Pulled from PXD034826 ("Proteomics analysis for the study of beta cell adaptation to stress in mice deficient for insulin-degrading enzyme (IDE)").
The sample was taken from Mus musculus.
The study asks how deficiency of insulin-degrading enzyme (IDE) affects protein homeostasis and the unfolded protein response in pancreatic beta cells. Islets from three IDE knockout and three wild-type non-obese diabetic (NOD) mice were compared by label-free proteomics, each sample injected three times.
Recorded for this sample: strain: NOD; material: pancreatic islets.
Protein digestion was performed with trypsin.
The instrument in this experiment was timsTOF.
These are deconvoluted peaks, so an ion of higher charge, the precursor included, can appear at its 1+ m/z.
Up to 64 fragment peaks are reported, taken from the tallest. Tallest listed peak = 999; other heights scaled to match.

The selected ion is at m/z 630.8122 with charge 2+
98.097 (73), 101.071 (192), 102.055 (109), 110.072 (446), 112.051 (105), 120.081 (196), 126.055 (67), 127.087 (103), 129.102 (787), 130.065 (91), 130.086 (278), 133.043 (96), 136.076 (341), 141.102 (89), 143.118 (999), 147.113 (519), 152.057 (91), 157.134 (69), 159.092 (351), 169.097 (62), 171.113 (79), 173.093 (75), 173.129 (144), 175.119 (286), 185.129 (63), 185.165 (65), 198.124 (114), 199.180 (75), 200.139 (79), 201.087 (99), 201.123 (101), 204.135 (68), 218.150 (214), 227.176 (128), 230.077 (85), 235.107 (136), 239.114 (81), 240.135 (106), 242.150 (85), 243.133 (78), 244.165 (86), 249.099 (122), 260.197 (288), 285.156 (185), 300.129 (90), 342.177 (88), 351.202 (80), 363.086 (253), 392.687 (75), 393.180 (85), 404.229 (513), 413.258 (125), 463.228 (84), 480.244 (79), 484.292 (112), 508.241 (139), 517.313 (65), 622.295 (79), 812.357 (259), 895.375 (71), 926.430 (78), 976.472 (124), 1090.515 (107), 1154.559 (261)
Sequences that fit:
#1 [+57.0215]-LNYSDHDVIK [35%]
#2 something unlisted [65%]
Annotation:
- 110.072: H immonium
- 129.102: y1-H2O
- 130.086: y1-NH3
- 136.076: Y immonium
- 143.118: a1
- 147.113: y1
- 171.113: b1
- 260.197: y2
- 285.156: b2
- 622.295: precursor-NH3²⁺
- 976.472: y8
- 1090.515: y9